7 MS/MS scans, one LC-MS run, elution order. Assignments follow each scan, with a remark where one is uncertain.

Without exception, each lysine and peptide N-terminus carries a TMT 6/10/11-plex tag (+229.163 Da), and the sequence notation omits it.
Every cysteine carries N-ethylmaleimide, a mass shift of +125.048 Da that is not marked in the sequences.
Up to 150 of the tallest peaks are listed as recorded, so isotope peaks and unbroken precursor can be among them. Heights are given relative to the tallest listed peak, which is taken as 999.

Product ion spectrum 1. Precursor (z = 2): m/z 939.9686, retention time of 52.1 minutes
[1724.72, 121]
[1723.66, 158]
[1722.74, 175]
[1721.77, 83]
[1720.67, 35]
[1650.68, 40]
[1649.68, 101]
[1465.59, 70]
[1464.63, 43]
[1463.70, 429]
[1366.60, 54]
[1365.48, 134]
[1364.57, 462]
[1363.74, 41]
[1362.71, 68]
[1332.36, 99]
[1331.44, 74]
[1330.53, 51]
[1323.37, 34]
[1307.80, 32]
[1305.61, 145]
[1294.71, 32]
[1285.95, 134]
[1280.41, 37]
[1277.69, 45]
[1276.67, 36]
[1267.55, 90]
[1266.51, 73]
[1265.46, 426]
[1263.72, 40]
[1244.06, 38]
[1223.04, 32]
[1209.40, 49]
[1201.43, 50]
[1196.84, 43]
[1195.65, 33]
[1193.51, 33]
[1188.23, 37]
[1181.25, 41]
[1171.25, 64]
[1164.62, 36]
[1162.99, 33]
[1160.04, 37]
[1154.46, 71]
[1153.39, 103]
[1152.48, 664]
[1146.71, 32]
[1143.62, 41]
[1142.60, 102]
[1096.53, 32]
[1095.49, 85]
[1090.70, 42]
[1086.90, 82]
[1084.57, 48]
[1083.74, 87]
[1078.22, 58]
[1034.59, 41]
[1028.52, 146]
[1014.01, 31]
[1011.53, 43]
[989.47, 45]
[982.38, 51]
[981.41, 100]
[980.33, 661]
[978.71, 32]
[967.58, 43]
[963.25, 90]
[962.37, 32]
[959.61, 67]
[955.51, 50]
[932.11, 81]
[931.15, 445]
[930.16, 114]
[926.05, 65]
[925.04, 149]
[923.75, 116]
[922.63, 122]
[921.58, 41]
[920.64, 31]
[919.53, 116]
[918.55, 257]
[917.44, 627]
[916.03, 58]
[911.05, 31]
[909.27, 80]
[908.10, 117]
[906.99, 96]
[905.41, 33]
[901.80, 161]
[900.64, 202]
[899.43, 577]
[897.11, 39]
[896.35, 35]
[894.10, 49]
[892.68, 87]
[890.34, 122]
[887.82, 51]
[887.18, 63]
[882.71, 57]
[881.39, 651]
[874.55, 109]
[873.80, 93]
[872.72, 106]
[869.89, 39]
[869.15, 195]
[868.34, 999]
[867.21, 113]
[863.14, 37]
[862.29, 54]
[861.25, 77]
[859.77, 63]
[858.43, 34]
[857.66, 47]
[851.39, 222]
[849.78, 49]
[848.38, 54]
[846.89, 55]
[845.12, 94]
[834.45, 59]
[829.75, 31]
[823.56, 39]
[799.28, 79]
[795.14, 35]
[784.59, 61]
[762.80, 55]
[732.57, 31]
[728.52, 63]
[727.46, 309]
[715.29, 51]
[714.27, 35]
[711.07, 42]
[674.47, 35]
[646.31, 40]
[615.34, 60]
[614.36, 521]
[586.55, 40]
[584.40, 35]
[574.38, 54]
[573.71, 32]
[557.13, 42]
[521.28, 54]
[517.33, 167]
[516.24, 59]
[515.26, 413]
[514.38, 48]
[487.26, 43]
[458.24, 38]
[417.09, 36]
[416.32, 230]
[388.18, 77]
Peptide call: WVVIGDENYGEGS[-18.0106]SR
Confidence: long shot
Other contenders: WVVIGDENYGEGSS[-18.0106]R [long shot]; WVVIGDENYGE[-18.0106]GSSR [long shot]
Identified fragments for the first candidate: 517.33 y5, 851.39 y8, 980.33 y9, 1095.49 y10, 1152.48 y11, 1265.46 y12, 1364.57 y13, 1463.70 y14, 416.32 b1, 515.26 b2, 614.36 b3, 727.46 b4, 784.59 b5, 899.43 b6, 1028.52 b7, 1142.60 b8, 1305.61 b9, 1362.71 b10, 962.37 y9-H2O, 963.25 y9-NH3, 881.39 b6-H2O, 487.26 a2, 1277.69 a9, 931.15 precursor-H2O++, 516.24 b2 isotope, 615.34 b3 isotope, 728.52 b4 isotope, 981.41 y9 isotope, 1096.53 y10 isotope, 1143.62 b8 isotope, 1153.39 y11 isotope, 1266.51 y12 isotope, 1363.74 b10 isotope, 1365.48 y13 isotope, 1464.63 y14 isotope

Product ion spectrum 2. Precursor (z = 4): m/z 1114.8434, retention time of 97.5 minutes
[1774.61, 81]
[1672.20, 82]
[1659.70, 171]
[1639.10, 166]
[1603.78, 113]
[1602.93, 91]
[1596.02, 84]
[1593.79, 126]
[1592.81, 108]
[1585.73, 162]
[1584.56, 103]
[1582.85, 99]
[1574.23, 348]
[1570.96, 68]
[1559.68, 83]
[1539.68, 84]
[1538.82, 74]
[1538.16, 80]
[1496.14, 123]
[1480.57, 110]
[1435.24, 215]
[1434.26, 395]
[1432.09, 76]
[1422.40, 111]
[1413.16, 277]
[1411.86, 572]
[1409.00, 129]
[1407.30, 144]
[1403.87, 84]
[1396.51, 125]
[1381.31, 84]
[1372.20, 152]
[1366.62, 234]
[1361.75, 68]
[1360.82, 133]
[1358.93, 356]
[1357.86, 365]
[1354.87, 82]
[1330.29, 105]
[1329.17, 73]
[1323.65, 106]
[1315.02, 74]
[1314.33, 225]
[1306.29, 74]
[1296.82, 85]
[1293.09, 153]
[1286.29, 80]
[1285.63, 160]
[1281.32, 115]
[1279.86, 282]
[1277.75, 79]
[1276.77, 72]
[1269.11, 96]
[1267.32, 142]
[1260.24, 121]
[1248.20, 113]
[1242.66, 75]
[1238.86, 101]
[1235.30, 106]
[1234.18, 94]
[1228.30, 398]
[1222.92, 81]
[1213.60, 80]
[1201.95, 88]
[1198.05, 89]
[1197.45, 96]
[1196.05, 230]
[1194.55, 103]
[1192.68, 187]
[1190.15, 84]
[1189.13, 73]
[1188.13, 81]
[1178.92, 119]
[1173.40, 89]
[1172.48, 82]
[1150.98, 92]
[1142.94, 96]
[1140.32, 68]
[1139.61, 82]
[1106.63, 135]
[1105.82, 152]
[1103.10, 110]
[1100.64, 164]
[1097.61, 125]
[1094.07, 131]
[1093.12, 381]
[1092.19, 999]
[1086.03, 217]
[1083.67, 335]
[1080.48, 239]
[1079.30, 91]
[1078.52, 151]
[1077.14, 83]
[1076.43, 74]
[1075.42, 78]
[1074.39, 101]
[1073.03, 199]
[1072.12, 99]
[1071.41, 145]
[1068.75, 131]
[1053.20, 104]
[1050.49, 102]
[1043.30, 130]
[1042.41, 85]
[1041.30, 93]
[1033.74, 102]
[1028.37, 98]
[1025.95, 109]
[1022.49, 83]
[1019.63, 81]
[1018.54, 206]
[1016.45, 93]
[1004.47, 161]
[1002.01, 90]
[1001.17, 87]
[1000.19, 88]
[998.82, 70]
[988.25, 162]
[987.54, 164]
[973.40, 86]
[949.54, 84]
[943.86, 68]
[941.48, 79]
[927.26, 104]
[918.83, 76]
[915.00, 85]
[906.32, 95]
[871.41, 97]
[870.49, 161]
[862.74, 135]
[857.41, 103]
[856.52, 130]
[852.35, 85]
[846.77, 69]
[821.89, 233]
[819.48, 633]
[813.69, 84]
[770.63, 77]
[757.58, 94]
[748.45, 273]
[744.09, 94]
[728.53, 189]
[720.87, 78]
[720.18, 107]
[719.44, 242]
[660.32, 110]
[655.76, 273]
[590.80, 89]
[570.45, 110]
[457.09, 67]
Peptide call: EFLHNGPDLQDFVSGDLADKSTWDEYKGNLK via the M+1 peak
Confidence: near certain
Other contenders: none close
Chemical formula: C190[13C]16H312N44[15N]4O61
Identified fragments: 660.32 y4, 1228.30 y15++, 819.48 y15+++, 1314.33 y17++, 1357.86 y18++, 1407.30 y19++, 1538.82 y21++, 870.49 b5, 1139.61 b8, 570.45 b8++, 748.45 b11++, 915.00 b14++, 1329.17 b20++, 1574.23 b24++, 1276.77 y16-H2O++, 871.41 b5 isotope

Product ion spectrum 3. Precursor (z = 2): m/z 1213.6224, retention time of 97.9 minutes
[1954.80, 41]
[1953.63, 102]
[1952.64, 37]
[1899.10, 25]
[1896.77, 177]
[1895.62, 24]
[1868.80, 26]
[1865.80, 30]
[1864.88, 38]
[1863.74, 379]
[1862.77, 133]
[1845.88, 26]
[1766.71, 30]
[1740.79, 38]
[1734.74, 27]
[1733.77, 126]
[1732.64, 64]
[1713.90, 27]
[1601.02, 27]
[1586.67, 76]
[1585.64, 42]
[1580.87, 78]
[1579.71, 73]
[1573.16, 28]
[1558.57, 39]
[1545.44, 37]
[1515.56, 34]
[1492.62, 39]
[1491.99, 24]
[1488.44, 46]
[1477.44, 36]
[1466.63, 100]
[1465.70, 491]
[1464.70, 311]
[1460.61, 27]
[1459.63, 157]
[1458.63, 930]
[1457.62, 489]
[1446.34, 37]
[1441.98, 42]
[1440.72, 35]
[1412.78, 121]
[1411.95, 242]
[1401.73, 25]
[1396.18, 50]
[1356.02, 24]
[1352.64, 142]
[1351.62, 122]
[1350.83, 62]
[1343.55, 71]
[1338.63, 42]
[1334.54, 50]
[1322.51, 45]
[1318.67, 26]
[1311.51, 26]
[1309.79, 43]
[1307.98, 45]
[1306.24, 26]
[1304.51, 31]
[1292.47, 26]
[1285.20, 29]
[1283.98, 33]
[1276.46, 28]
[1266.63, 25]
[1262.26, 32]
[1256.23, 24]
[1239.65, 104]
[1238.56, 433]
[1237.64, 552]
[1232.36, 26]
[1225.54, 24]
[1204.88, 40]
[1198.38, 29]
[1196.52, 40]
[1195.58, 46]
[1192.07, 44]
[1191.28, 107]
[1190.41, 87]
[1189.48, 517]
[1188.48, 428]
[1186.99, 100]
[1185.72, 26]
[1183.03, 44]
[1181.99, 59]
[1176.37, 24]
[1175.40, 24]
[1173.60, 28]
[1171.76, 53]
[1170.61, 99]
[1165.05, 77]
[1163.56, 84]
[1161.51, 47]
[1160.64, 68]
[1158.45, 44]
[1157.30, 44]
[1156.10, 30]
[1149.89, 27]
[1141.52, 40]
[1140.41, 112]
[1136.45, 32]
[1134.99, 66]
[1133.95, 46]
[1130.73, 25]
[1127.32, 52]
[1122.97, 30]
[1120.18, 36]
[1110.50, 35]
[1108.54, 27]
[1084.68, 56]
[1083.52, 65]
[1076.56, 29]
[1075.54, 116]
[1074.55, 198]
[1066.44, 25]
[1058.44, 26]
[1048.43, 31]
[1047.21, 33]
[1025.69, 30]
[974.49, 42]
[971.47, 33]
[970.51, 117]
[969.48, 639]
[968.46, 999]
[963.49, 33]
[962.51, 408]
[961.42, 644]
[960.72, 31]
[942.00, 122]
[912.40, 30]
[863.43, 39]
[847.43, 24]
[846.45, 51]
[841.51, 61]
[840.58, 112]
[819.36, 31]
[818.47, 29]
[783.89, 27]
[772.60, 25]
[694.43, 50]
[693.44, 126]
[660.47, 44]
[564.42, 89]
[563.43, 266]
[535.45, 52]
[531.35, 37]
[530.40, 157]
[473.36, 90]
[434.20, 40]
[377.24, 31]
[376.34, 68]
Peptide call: FGEPWDLN[+0.9840]PGDGAFYGPK
Confidence: toss-up
Other contenders: FGEPWDLNPGDGAFYGPK via the M+1 peak [long shot]
Identified fragments for the first candidate: 376.34 y1, 473.36 y2, 530.40 y3, 693.44 y4, 840.58 y5, 968.46 y7, 1083.52 y8, 1140.41 y9, 1237.64 y10, 1352.64 y11, 1465.70 y12, 1863.74 y15, 377.24 b1, 434.20 b2, 563.43 b3, 660.47 b4, 846.45 b5, 961.42 b6, 1074.55 b7, 1189.48 b8, 1343.55 b10, 1458.63 b11, 1586.67 b13, 1733.77 b14, 1896.77 b15, 1334.54 y11-H2O, 1845.88 y15-H2O, 1440.72 b11-H2O, 818.47 a5, 1868.80 a15, 531.35 y3 isotope, 564.42 b3 isotope, 694.43 y4 isotope, 841.51 y5 isotope, 847.43 b5 isotope, 962.51 b6 isotope, 969.48 y7 isotope, 1075.54 b7 isotope, 1084.68 y8 isotope, 1141.52 y9 isotope, 1190.41 b8 isotope, 1238.56 y10 isotope, 1459.63 b11 isotope, 1466.63 y12 isotope, 1734.74 b14 isotope, 1864.88 y15 isotope

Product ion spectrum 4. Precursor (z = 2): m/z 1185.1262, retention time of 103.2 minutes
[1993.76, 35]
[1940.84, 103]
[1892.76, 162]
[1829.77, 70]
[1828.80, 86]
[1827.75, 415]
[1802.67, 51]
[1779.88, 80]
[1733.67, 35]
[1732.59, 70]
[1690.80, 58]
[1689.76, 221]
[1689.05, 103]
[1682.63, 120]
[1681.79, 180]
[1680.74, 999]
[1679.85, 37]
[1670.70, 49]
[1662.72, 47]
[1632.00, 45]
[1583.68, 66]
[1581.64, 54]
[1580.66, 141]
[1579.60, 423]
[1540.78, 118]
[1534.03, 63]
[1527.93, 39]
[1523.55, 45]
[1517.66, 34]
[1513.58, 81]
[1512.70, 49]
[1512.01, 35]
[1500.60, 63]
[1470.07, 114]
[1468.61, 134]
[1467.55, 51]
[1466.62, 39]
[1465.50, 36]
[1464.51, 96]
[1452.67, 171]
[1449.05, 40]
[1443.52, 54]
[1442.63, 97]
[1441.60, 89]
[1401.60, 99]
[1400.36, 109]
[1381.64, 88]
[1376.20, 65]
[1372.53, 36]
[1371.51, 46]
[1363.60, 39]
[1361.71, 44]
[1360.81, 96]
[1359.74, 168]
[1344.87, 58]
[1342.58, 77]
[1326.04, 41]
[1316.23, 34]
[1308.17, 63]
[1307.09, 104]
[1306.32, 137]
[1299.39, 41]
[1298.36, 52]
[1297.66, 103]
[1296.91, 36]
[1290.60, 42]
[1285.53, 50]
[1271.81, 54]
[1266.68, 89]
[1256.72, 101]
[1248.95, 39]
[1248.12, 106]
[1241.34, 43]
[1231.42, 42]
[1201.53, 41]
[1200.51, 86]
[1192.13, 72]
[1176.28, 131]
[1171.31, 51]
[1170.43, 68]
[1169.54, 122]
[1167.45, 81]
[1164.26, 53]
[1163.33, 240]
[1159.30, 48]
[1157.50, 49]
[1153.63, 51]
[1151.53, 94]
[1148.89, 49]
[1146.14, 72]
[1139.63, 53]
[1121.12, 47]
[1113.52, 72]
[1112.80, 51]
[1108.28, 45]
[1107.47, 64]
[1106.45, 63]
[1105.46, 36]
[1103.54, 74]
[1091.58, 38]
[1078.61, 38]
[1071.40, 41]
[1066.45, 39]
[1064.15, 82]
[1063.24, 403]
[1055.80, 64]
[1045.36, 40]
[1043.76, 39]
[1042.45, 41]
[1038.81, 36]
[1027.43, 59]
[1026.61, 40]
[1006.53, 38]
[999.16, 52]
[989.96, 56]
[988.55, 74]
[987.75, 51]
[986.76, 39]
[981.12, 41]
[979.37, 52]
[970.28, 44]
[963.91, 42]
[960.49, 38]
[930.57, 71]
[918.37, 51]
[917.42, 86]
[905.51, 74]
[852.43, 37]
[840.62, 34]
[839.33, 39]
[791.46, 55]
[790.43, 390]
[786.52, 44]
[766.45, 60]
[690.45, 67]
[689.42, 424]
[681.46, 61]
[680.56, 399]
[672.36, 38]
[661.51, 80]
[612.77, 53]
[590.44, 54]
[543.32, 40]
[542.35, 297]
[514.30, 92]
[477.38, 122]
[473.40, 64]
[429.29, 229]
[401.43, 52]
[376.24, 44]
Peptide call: AQIFPMADD[-18.0106]YTDSLITK
Confidence: very likely
Other contenders: none close
Chemical formula: C102[13C]8H171N21[15N]2O32S
Identified fragments: 376.24 y1, 477.38 y2, 590.44 y3, 790.43 y5, 905.51 y6, 1006.53 y7, 1169.54 y8, 1266.68 y9, 1381.64 y10, 1452.67 y11, 1583.68 y12, 1680.74 y13, 1827.75 y14, 1940.84 y15, 429.29 b2, 542.35 b3, 689.42 b4, 786.52 b5, 917.42 b6, 1103.54 b8, 1200.51 b9, 1464.51 b11, 1579.60 b12, 1779.88 b14, 1892.76 b15, 1993.76 b16, 1151.53 y8-H2O, 1662.72 y13-H2O, 672.36 b4-NH3, 514.30 a3, 661.51 a4, 960.49 a7, 1176.28 precursor-H2O++, 543.32 b3 isotope, 690.45 b4 isotope, 791.46 y5 isotope, 918.37 b6 isotope, 1170.43 y8 isotope, 1201.53 b9 isotope, 1465.50 b11 isotope, 1580.66 b12 isotope, 1681.79 y13 isotope, 1828.80 y14 isotope

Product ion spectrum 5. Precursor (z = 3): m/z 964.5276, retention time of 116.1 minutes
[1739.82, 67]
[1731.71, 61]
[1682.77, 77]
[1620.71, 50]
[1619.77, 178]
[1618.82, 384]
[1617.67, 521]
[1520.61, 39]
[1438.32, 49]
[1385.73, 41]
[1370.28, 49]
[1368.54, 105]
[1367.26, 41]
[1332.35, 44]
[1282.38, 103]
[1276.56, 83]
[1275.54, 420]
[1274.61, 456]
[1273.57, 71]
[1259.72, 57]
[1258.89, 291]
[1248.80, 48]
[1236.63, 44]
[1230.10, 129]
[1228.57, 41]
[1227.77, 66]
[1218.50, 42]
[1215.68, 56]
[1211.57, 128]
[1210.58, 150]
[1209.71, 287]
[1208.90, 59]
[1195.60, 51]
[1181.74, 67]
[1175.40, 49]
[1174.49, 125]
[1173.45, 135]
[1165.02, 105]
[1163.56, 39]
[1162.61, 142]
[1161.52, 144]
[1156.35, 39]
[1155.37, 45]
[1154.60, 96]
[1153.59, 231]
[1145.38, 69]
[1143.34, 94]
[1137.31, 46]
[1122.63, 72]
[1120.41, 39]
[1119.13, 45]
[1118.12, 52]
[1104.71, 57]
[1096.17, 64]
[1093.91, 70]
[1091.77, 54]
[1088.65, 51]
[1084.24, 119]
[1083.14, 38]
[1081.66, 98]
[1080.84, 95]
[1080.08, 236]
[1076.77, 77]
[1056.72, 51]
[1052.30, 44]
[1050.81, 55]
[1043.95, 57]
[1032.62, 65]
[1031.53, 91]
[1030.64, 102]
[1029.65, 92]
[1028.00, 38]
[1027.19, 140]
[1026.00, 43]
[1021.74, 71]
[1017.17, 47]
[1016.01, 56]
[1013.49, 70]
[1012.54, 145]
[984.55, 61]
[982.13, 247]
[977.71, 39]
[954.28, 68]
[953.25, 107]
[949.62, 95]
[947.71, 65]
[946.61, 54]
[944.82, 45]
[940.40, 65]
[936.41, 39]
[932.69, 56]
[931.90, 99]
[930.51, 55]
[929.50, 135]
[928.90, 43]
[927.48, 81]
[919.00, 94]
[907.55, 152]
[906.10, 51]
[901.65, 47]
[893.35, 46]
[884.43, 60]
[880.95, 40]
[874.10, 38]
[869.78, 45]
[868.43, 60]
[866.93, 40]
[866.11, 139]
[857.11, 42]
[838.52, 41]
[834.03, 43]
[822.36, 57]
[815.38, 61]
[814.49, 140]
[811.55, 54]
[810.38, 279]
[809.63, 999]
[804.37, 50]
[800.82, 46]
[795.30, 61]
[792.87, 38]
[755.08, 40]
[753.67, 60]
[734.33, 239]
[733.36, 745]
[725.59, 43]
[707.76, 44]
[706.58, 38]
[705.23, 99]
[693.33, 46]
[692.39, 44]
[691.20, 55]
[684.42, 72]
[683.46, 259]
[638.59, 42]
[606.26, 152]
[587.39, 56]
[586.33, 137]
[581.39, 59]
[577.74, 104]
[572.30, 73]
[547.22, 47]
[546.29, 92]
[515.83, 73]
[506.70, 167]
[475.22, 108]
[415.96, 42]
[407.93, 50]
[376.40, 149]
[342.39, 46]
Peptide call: VEGAFPVTMLPGD[-18.0106]GVGPELMHAVK
Confidence: likely
Other contenders: none close
Identified fragments: 475.22 y2, 546.29 y3, 683.46 y4, 814.49 y5, 927.48 y6, 1153.59 y8, 1210.58 y9, 1617.67 y14, 809.63 y14++, 866.11 y15++, 931.90 y16++, 982.13 y17++, 1080.08 y19++, 1282.38 y23++, 586.33 b4, 733.36 b5, 929.50 b7, 1161.52 b9, 1274.61 b10, 1173.45 b21++, 1258.89 b23++, 1012.54 b8-H2O, 577.74 y15+++ or y8++, 1030.64 b19-H2O++ or b8, 587.39 b4 isotope, 684.42 y4 isotope, 734.33 b5 isotope, 815.38 y5 isotope, 930.51 b7 isotope, 1013.49 b8-H2O isotope, 1154.60 y8 isotope, 1211.57 y9 isotope, 1275.54 b10 isotope, 1618.82 y14 isotope

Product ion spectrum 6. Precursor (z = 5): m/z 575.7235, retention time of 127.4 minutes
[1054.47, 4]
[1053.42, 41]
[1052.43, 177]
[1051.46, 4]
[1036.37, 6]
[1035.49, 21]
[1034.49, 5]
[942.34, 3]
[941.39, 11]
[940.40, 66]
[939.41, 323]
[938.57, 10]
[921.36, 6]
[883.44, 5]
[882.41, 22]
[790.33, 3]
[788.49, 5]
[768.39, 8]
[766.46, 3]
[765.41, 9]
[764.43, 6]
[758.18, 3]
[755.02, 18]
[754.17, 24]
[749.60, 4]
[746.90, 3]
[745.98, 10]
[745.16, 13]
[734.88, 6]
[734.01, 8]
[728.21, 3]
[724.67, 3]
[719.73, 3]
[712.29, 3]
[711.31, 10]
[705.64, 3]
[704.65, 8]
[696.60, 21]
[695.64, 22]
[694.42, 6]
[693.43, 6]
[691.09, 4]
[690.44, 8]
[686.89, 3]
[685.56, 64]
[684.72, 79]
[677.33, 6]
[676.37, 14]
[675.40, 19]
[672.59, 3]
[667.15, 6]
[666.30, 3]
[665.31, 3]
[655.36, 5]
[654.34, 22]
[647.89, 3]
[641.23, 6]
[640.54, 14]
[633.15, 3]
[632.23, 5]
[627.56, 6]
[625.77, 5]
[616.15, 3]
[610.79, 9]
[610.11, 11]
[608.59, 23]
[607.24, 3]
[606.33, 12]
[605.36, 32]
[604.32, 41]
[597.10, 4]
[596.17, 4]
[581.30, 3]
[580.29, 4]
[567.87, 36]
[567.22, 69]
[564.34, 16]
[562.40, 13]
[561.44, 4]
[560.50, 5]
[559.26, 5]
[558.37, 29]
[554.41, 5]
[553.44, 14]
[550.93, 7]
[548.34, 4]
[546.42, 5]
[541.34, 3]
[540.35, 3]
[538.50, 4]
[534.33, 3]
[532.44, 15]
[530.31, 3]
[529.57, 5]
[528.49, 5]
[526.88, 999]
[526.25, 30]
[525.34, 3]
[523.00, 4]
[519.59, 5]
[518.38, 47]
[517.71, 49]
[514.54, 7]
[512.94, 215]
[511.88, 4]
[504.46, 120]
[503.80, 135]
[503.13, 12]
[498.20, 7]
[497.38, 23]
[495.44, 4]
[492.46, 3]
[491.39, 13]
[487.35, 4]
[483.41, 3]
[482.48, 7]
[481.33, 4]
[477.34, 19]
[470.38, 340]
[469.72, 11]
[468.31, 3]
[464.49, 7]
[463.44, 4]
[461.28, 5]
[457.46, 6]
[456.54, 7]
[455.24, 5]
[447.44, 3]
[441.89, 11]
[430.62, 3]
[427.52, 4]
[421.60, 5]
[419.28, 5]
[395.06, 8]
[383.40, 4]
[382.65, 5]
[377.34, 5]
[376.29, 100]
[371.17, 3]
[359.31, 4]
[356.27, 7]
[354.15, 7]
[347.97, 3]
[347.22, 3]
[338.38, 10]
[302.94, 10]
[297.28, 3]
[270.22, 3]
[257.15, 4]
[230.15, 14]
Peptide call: NFYGGNGIVGAQVPLGAGIALACK via the M+1 peak
Confidence: very likely
Other contenders: none close
Chemical formula: C125[13C]8H211N31[15N]2O35S
Identified fragments: 376.29 y1, 604.32 y2, 654.34 b3, 882.41 b6, 939.41 b7, 470.38 b7++, 1052.43 b8, 526.88 b8++, 754.17 b13++, 1035.49 b8-NH3, 377.34 y1 isotope, 655.36 b3 isotope, 883.44 b6 isotope, 940.40 b7 isotope, 1036.37 b8-NH3 isotope, 1053.42 b8 isotope

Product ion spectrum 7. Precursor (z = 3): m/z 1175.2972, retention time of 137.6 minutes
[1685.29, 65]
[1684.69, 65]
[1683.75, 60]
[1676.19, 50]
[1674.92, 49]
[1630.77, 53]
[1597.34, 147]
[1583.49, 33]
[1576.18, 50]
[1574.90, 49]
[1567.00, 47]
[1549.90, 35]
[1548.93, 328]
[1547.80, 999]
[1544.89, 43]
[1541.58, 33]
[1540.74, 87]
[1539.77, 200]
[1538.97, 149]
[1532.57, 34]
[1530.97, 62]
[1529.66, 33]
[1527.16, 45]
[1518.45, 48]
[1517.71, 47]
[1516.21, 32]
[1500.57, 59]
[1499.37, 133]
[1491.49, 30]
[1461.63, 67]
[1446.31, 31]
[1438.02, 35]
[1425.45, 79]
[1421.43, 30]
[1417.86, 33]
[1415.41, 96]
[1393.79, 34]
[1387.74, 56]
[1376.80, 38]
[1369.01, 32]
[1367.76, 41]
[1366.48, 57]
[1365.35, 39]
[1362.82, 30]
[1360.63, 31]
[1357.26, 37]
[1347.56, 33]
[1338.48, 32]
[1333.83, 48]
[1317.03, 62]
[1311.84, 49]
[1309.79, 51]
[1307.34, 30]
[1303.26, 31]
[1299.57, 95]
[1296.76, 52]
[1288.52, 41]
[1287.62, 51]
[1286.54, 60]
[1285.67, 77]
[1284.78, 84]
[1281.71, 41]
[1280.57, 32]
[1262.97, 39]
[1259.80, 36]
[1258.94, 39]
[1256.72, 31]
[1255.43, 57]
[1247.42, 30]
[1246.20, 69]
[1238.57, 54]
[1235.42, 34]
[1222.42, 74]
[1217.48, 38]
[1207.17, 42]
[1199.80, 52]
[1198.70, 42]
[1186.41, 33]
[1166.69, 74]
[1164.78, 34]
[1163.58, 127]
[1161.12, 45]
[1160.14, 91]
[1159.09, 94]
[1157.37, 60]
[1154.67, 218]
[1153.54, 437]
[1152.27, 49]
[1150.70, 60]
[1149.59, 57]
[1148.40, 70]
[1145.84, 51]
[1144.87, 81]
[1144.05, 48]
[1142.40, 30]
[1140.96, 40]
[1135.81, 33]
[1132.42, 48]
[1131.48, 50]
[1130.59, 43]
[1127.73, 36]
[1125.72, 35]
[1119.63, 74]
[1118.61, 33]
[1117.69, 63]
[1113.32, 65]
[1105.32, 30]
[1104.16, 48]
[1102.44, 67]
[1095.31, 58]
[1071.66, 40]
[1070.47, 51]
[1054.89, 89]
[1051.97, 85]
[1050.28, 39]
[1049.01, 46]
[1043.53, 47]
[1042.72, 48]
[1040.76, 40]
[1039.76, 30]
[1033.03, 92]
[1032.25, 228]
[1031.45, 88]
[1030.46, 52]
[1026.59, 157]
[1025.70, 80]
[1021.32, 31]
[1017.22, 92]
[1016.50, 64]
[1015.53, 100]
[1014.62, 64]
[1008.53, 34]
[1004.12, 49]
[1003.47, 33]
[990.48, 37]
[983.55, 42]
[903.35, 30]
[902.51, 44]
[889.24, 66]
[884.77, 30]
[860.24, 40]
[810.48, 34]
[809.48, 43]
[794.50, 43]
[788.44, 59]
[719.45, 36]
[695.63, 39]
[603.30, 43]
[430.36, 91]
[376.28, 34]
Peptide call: TVPPAVTGVTFLSGGQSEEEASINLNAINK plus a sodium ion in place of a proton (+21.982 Da), site not determined
Confidence: toss-up
Other contenders: none close
Identified fragments: 376.28 y1, 603.30 y3, 788.44 y5, 1015.53 y7, 1415.41 y25++, 1499.37 y27++, 1547.80 y28++, 1597.34 y29++, 430.36 b2, 794.50 b6, 1299.57 b11, 1538.97 y28-H2O++ or b14-H2O, 1016.50 y7 isotope

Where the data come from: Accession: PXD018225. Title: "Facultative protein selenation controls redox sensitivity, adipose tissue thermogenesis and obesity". organism=Mus musculus. Protease: trypsin. The peptide ions were fragmented by CID; the mass spectrometer was LTQ Orbitrap Velos. MS2 resolution: low (0.5 m/z tolerance).